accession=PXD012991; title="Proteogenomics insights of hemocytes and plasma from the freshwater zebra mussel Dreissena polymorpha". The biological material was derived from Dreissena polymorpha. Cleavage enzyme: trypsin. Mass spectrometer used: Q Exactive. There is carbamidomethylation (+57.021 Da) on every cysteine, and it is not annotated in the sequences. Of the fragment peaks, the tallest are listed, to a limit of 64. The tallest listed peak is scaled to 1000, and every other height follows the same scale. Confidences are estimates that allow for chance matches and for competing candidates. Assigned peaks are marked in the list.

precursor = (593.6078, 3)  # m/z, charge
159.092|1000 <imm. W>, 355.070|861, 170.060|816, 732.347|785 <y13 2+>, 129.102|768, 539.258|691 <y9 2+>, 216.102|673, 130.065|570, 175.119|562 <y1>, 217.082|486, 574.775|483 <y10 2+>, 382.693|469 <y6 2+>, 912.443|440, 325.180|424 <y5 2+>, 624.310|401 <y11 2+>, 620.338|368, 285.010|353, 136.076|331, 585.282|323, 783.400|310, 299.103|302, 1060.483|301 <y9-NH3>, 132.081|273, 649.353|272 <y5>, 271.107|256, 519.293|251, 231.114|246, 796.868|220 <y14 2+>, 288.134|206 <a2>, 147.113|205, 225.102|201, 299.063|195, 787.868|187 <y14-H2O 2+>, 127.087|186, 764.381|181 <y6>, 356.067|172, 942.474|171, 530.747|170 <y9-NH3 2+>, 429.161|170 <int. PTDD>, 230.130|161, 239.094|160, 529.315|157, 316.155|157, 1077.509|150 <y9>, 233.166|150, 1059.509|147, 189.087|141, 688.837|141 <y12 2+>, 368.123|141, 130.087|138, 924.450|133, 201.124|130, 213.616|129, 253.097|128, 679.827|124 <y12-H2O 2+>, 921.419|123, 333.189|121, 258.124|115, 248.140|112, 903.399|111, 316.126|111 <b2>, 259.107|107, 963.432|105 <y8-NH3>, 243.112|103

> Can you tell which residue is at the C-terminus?
Residue: arginine (R).

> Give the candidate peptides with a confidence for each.
  WESEVAPTDDFNGRR (99%)

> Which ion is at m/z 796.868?
Identity of m/z 796.868: y14 2+ - the last 14 residues (ESEVAPTDDFNGRR), charge 2+.

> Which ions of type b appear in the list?
b2.